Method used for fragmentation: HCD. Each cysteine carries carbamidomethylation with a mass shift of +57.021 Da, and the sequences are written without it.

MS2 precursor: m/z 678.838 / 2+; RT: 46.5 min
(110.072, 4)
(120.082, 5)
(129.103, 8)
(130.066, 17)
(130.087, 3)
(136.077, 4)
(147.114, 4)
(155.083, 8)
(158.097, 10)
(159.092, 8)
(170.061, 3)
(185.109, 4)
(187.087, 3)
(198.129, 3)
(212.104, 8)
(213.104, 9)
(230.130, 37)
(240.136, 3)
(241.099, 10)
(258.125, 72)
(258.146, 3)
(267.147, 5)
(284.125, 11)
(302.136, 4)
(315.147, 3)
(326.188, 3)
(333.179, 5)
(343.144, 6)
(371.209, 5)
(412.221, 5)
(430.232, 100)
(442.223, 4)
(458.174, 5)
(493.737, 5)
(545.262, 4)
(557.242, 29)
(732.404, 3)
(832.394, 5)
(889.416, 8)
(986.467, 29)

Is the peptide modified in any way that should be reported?
No, none to report.

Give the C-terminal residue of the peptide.
Lysine [K].

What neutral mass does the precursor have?
Neutral mass = 2 × (m/z − 1.00728) = 1355.661 Da.

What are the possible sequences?
WAIPGGMVDPGEK (confidence 99%)

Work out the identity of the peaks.
ion	m/z
y1 +K	147.114
y3 +GE	333.179
y4 +P	430.232
y5 +D	545.262
y8 +GMV	832.394
y9 +G	889.416
y10 +P	986.467
y10(2+)	493.737
b2 +WA	258.125
b3 +I	371.209
y1-H2O	129.103
y1-NH3	130.087
y2-H2O	258.146
y4-H2O	412.221
a2	230.130
int(PG)	155.083
int(PGG)	212.104
int(PGE)	284.125
int(PGGM)	343.144
int(PGGMVD)	557.242
W immonium	159.092

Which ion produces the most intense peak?
m/z 430.232 is due to y4, that is, the last 4 residues (PGEK), charge 1+.